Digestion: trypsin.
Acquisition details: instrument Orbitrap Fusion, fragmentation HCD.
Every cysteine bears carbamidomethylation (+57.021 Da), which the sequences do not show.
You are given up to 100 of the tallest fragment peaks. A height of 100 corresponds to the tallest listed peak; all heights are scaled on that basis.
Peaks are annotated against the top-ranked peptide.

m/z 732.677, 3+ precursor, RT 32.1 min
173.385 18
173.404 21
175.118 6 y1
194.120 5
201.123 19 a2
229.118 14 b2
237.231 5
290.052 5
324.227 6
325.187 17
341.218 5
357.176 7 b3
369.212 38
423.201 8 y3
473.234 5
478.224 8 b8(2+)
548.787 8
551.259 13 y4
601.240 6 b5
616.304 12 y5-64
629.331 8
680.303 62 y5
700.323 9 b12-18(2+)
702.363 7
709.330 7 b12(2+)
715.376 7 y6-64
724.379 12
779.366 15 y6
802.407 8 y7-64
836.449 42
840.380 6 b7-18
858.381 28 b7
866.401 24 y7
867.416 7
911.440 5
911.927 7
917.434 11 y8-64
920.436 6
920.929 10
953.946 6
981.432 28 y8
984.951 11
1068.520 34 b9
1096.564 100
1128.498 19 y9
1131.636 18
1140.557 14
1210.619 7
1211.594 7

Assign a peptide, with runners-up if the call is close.
DLQEDKEPLFDSVEQM(ox)TR, confident, 99%